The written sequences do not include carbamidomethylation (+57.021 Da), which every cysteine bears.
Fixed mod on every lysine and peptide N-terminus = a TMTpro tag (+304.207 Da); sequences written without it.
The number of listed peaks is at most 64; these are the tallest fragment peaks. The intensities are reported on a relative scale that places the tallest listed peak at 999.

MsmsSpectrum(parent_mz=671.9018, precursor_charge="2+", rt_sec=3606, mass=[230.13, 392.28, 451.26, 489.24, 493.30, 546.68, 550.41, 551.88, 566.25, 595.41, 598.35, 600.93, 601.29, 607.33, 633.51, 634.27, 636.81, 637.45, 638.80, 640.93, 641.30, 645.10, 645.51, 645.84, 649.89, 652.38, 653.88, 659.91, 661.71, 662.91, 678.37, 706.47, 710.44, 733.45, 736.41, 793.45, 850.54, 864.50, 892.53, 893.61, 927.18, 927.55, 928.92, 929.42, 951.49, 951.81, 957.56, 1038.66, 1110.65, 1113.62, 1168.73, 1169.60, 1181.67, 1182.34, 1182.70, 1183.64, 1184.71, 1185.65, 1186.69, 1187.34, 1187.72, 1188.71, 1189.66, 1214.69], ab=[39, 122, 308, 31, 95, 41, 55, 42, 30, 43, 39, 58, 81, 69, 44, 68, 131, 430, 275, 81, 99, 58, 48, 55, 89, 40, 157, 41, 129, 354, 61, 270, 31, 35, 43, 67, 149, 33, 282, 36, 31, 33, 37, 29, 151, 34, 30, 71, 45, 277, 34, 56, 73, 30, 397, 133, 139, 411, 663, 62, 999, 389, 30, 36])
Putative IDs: {"STGGVWK": "99%"}
Mods: only the fixed ones; Molecular formula: C49[13C]14H101N11[15N]4O16; Calculated monoisotopic mass: 1341.7902 Da; Precursor mass error: -0.8 ppm; Intensity explained: 30%; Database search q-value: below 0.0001; Protein's organism: Streptomyces formicae
Peak labels: 637.45 = y2, 662.91 = prec-H2O++, 451.26 = y1, 892.53 = b6, 706.47 = b5, 951.49 = y6, 850.54 = y5, 392.28 = b1, 493.30 = b2, 607.33 = b4, 793.45 = y4, 550.41 = b3, 736.41 = y3, 893.61 = b6 isotope, 864.50 = a6

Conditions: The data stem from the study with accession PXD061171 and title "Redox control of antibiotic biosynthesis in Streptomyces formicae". Organism: Streptomyces formicae. Sample conditions: material: whole-cell biomass; medium: SFM agar; time: 5 days growth. Protease: trypsin. How were the spectra acquired? On Orbitrap Eclipse, using CID. MS2 resolution: low (0.5 m/z tolerance).